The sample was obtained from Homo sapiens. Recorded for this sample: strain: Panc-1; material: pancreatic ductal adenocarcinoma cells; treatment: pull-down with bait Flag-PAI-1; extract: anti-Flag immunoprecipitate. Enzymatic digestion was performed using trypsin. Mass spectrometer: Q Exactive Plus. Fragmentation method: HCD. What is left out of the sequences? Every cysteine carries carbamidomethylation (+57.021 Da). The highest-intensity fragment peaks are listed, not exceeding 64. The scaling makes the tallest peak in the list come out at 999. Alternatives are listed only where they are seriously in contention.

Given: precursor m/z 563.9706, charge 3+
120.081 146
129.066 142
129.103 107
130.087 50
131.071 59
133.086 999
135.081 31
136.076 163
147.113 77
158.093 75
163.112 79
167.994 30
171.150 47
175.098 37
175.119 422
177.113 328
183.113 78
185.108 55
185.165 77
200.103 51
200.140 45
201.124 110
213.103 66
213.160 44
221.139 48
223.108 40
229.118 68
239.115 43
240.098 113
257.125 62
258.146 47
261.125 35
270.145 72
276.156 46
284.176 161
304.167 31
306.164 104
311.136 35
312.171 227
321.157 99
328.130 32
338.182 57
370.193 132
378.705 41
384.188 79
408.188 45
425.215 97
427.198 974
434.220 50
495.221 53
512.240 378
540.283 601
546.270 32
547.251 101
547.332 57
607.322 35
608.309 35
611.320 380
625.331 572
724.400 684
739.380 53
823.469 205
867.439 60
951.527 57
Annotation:
  175.119 y(1)+ +R
  338.182 y(2)+ +Y
  425.215 y(3)+ +S
  625.331 y(5)+ +LS
  724.400 y(6)+ +V
  823.469 y(7)+ +V
  951.527 y(8)+ +Q
  312.171 b(2)+ +(+26.02)-VW
  427.198 b(3)+ +D
  540.283 b(4)+ +L
  611.320 b(5)+ +A
  739.380 b(6)+ +Q
  867.439 b(7)+ +Q
  158.093 y(1)-NH3+
  321.157 y(2)-NH3+
  408.188 y(3)-NH3+
  495.221 y(4)-NH3+
  607.322 y(5)-H2O+
  608.309 y(5)-NH3+
  304.167 y(5)-H2O++
  284.176 a(2)+
  183.113 int(LS-H2O)
  185.165 int(VL-CO)
  200.103 int(AQ)
  201.124 int(LS)
  213.160 int(VL)
  229.118 int(DL)
  257.125 int(QQ)
  136.076 Y immonium
Candidate sequences: {"(+26.02)-VWDLAQQVVLSSYR": 0.90}
Calculated monoisotopic mass: 1688.8886 Da
Precursor error: +0.8 ppm
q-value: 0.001
Precursor neutral mass: 1688.890 Da
Residues whose order the peaks leave open: V1-W2, L10-S11